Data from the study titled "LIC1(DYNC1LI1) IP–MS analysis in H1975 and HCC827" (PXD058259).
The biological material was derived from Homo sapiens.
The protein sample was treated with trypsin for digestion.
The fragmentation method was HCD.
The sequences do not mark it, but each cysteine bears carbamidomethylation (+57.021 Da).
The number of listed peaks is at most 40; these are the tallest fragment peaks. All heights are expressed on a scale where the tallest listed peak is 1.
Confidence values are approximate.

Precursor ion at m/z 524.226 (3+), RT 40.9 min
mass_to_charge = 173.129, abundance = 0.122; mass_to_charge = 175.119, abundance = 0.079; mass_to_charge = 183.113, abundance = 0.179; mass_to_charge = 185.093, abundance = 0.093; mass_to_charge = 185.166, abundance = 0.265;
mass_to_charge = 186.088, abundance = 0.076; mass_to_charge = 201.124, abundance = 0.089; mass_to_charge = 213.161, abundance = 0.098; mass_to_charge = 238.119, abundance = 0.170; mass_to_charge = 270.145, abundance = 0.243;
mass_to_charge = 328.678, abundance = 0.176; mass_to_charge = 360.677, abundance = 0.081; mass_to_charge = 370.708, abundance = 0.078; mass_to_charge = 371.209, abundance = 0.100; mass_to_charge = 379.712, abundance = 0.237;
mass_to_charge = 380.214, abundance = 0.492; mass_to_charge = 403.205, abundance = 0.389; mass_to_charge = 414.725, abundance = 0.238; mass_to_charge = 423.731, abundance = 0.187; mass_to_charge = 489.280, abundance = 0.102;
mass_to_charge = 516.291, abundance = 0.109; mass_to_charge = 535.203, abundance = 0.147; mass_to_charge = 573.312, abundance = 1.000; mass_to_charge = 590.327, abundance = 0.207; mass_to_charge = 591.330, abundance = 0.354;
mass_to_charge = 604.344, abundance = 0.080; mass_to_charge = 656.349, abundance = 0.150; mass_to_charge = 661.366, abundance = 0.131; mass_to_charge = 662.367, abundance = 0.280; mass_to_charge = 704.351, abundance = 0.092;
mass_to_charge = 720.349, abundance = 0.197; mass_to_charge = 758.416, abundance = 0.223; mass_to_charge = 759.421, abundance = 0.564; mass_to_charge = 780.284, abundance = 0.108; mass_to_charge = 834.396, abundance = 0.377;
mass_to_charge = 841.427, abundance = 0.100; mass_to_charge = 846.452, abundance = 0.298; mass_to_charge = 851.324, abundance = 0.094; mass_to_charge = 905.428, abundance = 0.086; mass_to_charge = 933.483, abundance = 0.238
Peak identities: 175.119: y1, 403.205: y3, 516.291: y4, 573.312: y5, 720.349: y6, 360.677: y6(2+), 905.428: y9, 535.203: b5, 780.284: b8, 851.324: b9, 656.349: y6-CH4SO, 328.678: y6-CH4SO(2+), 841.427: y9-CH4SO, 186.088: int GGA
Best candidate: MGQM[+15.9949]AMGGAM[+15.9949]GINNR (confidence 0.55); alternatively M[+15.9949]GQMAMGGAM[+15.9949]GINNR (confidence 0.35)
The peaks do not settle the modification site.
From protein: Non-POU domain-containing octamer-binding protein (NONO, Q15233)
Residues: 384-398
Protein's organism: Homo sapiens